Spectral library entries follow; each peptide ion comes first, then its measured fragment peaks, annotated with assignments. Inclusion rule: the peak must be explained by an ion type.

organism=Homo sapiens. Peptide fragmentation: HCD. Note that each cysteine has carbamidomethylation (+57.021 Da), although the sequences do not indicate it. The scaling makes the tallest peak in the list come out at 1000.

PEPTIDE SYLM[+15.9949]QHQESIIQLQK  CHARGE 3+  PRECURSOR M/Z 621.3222
mz:110.072 int:28 Imm-H
mz:129.102 int:73 y1-H2O
mz:130.086 int:71 y1-NH3
mz:136.076 int:170 Imm-Y
mz:147.113 int:121 y1
mz:223.108 int:1000 a2
mz:242.150 int:82 internal IQ
mz:251.103 int:193 b2
mz:257.161 int:56 y2-H2O
mz:258.145 int:85 y2-NH3
mz:261.127 int:21 internal LM[+15.9949]
mz:266.125 int:28 internal QH
mz:275.171 int:66 y2
mz:346.176 int:14 b3-H2O
mz:355.234 int:18 internal IIQ
mz:364.186 int:38 b3
mz:370.208 int:19 internal QLQ
mz:388.255 int:100 y3
mz:499.292 int:52 y4-NH3
mz:511.225 int:14 b4
mz:516.315 int:82 y4
mz:526.243 int:19 internal LM[+15.9949]QH
mz:534.803 int:14 y9-H2O^2+
mz:612.341 int:76 y10^2+
mz:629.398 int:127 y5
mz:667.365 int:47 y11-H2O^2+
mz:667.861 int:86 y11-NH3^2+
mz:717.887 int:39 y12-CH4SO^2+
mz:741.379 int:19 y12-NH3^2+
mz:742.484 int:37 y6
mz:749.887 int:118 y12^2+
mz:774.429 int:103 y13-CH4SO^2+
mz:797.426 int:15 y13-H2O^2+
mz:797.916 int:46 y13-NH3^2+
mz:806.431 int:201 y13^2+
mz:829.516 int:83 y7
mz:958.557 int:70 y8
mz:1069.591 int:30 y9-NH3
mz:1086.621 int:59 y9
mz:1223.672 int:40 y10
How sure: almost certain, 99%

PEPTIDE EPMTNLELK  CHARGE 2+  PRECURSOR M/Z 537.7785
mz:129.103 int:176 y1-H2O
mz:130.087 int:162 y1-NH3
mz:147.113 int:305 y1
mz:198.088 int:13 internal TN-H2O
mz:199.108 int:54 a2
mz:200.140 int:41 internal NL-CO
mz:201.106 int:51 internal PM-CO
mz:205.101 int:196 internal MT-CO
mz:209.093 int:720 b2-H2O
mz:215.085 int:95 internal MT-H2O
mz:215.139 int:59 internal LE-CO
mz:216.099 int:113 internal TN
mz:227.104 int:12 b2
mz:228.135 int:120 internal NL
mz:229.101 int:18 internal PM
mz:233.096 int:89 internal MT
mz:242.186 int:53 y2-H2O
mz:243.135 int:81 internal LE
mz:260.197 int:471 y2
mz:329.129 int:48 internal MTN-H2O
mz:329.183 int:74 internal TNL
mz:340.133 int:614 b3-H2O
mz:347.139 int:106 internal MTN
mz:356.218 int:37 internal LEL
mz:357.176 int:81 internal NLE
mz:371.230 int:228 y3-H2O
mz:389.240 int:190 y3
mz:415.727 int:37 y7-H2O^2+
mz:416.222 int:51 y7-NH3^2+
mz:424.733 int:35 y7^2+
mz:441.185 int:94 b4-H2O
mz:444.196 int:15 internal PMTN
mz:458.224 int:107 internal TNLE
mz:460.226 int:20 internal MTNL
mz:464.253 int:36 y8-H2O^2+
mz:470.261 int:21 internal NLEL
mz:473.259 int:147 y8^2+
mz:502.324 int:337 y4
mz:555.224 int:77 b5-H2O
mz:599.338 int:69 y5-NH3
mz:616.367 int:495 y5
mz:668.304 int:169 b6-H2O
mz:699.407 int:51 y6-H2O
mz:700.394 int:66 y6-NH3
mz:717.415 int:1000 y6
mz:830.442 int:83 y7-H2O
mz:848.455 int:572 y7
mz:945.514 int:36 y8
How sure: almost certain, 99%

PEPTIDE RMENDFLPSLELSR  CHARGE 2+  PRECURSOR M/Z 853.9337
mz:112.087 int:27 Imm-R-NH3
mz:120.082 int:16 Imm-F
mz:157.109 int:36 y1-H2O
mz:158.093 int:25 y1-NH3
mz:167.082 int:18 internal PS-H2O
mz:175.119 int:191 y1
mz:185.093 int:19 internal PS
mz:245.126 int:46 y2-NH3
mz:262.152 int:34 y2
mz:271.124 int:18 b2-NH3
mz:288.150 int:24 b2
mz:358.211 int:37 y3-NH3
mz:375.236 int:260 y3
mz:389.199 int:26 a3
mz:417.193 int:115 b3
mz:427.222 int:101 internal PSLE
mz:531.233 int:35 b4
mz:593.290 int:31 b10-H2O^2+
mz:629.236 int:136 b5-NH3
mz:646.264 int:865 b5
mz:783.440 int:28 y7-H2O
mz:784.419 int:50 y7-NH3
mz:793.331 int:94 b6
mz:801.453 int:185 y7
mz:844.928 int:240 precursor-H2O^2+
mz:845.422 int:1000 precursor-NH3^2+
mz:878.426 int:100 a7
mz:889.383 int:35 b7-NH3
mz:906.418 int:404 b7
mz:914.530 int:81 y8
mz:1061.604 int:786 y9
mz:1203.596 int:34 b10
mz:1290.688 int:115 y11
mz:1332.637 int:253 b11
mz:1532.752 int:32 b13
mz:1533.750 int:85 y13-NH3
mz:1550.765 int:138 y13
How sure: almost certain, 99%

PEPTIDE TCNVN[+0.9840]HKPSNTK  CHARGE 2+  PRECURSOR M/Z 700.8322
mz:110.072 int:41 Imm-H
mz:129.102 int:158 y1-H2O
mz:147.113 int:120 y1
mz:230.149 int:29 y2-H2O
mz:234.091 int:123 a2
mz:248.161 int:204 y2
mz:253.093 int:28 internal N[+0.9840]H
mz:262.086 int:706 b2
mz:266.162 int:135 internal HK
mz:275.079 int:34 internal CN
mz:362.203 int:43 y3
mz:374.149 int:34 internal CNV
mz:376.129 int:323 b3
mz:381.190 int:30 internal N[+0.9840]HK
mz:447.201 int:136 a4
mz:449.235 int:61 y4
mz:475.196 int:150 b4
mz:489.174 int:48 internal CNVN[+0.9840]
mz:528.276 int:124 y5-H2O
mz:529.263 int:40 y5-NH3
mz:546.289 int:1000 y5
mz:570.294 int:49 y10^2+
mz:570.792 int:54 y10^2+ isotope
mz:590.224 int:198 b5
mz:618.769 int:44 b11-H2O^2+
mz:650.316 int:45 y11^2+
mz:674.382 int:260 y6
mz:691.831 int:253 precursor-H2O^2+
mz:692.326 int:331 precursor-NH3^2+
mz:709.270 int:32 b6-H2O
mz:727.282 int:207 b6
mz:811.444 int:363 y7
mz:837.362 int:31 b7-H2O
mz:855.381 int:384 b7
mz:926.465 int:308 y8
mz:1025.526 int:66 y9
mz:1139.575 int:150 y10
How sure: almost certain, 99%

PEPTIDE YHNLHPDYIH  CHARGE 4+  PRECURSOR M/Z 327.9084
mz:110.072 int:1000 Imm-H
mz:136.076 int:726 Imm-Y
mz:156.077 int:968 y1
mz:185.092 int:33 internal PD-CO
mz:213.087 int:193 internal PD
mz:251.150 int:167 y2-H2O
mz:252.109 int:93 internal HN
mz:269.161 int:289 y2
mz:273.135 int:30 a2
mz:301.129 int:332 b2
mz:322.655 int:229 y5^2+
mz:365.191 int:127 internal HNL
mz:376.150 int:124 internal PDY
mz:382.519 int:107 y9^3+
mz:398.146 int:43 b3-NH3
mz:415.171 int:134 b3
mz:430.692 int:43 b7-NH3^2+
mz:439.201 int:104 b7^2+
mz:511.229 int:33 b4-NH3
mz:529.243 int:28 y4-H2O
mz:547.252 int:121 y4
mz:644.301 int:56 y5
mz:648.285 int:49 b5-NH3
mz:665.310 int:37 b5
How sure: almost certain, 99%